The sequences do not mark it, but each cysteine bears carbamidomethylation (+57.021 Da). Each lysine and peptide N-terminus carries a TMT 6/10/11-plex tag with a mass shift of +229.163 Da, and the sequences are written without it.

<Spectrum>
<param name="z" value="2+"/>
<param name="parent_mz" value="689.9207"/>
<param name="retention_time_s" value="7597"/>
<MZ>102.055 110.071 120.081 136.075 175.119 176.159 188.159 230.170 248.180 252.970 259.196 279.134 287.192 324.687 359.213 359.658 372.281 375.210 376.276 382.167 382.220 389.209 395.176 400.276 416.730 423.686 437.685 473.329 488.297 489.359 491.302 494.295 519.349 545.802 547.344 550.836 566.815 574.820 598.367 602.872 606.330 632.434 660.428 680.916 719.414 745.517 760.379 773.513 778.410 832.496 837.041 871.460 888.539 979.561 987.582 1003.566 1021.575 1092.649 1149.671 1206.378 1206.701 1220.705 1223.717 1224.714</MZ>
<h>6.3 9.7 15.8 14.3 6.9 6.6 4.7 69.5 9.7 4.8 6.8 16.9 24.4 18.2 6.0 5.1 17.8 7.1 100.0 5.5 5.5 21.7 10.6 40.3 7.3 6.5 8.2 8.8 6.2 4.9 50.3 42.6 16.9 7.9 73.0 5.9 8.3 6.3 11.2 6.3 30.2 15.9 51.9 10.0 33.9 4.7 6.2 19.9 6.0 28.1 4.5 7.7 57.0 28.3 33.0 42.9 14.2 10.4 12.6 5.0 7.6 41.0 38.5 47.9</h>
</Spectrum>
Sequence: GLFIIDDK (prob. 99%)
Calculated mass: 1377.8273 Da
Mass error: -0.4 ppm
Explained intensity: 59%
Cleavages seen: 7 of 7
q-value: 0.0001
Source protein: thioredoxin-dependent peroxiredoxin (PRDX4, A0ABI7W0Z5)
Taxon: Felis catus
Neutral mass: 1377.827 Da
What each peak is: immonium F = 120.081, tag ion = 230.170, a_1 = 259.196, b_1 = 287.192, a_2 = 372.281, y_1 = 376.276, b_2 = 400.276, y_2 = 491.302, a_3 = 519.349, b_3 = 547.344, y_3 = 606.330, a_4 = 632.434, b_4 = 660.428, parent-H2O 2+ = 680.916, y_4 = 719.414, a_5 = 745.517, b_5 = 773.513, y_5 = 832.496, b_6 = 888.539, y_6 = 979.561, b_7 = 1003.566, y_7 = 1092.649

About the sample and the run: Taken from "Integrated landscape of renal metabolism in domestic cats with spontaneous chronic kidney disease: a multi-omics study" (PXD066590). Biological source: Felis catus. Protease: trypsin. Source instrument: Orbitrap Fusion Lumos.